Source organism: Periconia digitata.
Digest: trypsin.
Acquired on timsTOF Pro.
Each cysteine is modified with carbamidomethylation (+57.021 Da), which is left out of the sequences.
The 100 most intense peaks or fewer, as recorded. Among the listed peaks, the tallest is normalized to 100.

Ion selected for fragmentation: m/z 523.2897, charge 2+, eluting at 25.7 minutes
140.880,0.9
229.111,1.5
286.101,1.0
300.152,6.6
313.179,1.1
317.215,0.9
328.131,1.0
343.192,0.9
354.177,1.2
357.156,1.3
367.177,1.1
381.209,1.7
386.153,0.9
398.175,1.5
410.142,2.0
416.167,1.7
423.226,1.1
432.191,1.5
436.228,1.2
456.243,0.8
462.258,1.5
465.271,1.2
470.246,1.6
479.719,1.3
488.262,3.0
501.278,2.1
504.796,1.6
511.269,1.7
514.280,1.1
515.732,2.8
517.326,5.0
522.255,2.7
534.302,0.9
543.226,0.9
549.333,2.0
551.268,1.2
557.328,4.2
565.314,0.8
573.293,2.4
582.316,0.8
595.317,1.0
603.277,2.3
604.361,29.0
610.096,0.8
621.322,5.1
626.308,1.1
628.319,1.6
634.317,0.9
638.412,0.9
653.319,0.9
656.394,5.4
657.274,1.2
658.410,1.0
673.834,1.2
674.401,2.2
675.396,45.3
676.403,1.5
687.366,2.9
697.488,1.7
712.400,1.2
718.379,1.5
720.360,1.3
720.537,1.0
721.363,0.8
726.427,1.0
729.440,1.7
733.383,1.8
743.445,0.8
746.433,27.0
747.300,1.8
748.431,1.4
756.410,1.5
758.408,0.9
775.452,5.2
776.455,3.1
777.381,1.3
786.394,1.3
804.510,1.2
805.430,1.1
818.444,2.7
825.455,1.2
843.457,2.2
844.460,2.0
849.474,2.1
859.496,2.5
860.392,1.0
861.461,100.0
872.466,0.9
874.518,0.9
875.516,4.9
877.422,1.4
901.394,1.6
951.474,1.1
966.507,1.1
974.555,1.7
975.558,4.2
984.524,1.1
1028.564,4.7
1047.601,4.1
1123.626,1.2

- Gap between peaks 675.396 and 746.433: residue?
  Here the gap is 71.037, a match for alanine (A) with its residue mass of 71.037.

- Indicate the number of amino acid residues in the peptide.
  11 residues in total.

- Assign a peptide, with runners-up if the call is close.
  ALDAASSLGLK (confidence 0.99)

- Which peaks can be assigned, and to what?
  861.461: y9, 675.396: y7, 604.361: y6, 746.433: y8, 300.152: b3, 517.326: y5, 843.457: y9-18, 844.460: y9-18 isotope, 676.403: y7 isotope, 786.394: b9, 317.215: y3

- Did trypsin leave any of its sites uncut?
  Zero.